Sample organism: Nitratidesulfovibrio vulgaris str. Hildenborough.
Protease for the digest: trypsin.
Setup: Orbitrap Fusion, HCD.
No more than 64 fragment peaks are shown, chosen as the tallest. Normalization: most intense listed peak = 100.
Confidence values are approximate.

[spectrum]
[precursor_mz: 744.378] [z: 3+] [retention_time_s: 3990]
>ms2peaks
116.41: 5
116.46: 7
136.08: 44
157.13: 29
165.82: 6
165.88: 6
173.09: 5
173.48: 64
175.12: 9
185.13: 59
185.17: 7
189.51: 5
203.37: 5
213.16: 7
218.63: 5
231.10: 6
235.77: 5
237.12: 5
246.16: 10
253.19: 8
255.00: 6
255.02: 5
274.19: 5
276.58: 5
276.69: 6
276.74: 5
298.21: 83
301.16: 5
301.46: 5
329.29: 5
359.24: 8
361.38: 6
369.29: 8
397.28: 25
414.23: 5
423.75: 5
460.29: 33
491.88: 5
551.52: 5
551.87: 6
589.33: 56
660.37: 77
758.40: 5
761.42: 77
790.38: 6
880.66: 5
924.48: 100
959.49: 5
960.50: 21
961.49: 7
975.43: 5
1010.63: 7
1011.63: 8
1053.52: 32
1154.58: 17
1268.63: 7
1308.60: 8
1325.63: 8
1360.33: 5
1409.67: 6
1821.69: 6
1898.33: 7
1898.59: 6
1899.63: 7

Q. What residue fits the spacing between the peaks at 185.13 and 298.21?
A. Delta = 113.08; match: leucine or isoleucine (L/I) (residue mass 113.08).

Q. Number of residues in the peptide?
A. Number of residues: 21.

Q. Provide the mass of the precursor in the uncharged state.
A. Subtract 1.00728 from the m/z and multiply the result by 3: 2230.112 Da.

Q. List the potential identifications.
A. {"ALIVYGSTTGNTEYTAETIAR": "99%"}

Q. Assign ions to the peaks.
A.
924.48  y8+
298.21  b3+
660.37  y6+
761.42  y7+
185.13  b2+
589.33  y5+
136.08  immonium Y
460.29  y4+
1053.52  y9+
157.13  a2+
397.28  b4+
1154.58  y10+
246.16  y2+
175.12  y1+
1308.60  y12-NH3+
1325.63  y12+
359.24  y3+
369.29  a4+
185.17  IV-CO internal
213.16  IV internal
1268.63  y11+
1409.67  y13-NH3+
231.10  TE internal
173.09  TA internal

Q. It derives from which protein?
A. Flavodoxin (DVU_2680, P00323), residues 4 to 24.

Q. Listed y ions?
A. y1, y2, y3, y4, y5, y6, y7, y8, y9, y10, y11 and y12.

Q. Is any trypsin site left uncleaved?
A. No missed cleavages.

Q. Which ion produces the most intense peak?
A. The signal at m/z 924.48 is annotated y8+: the last 8 residues (YTAETIAR), charge 1+.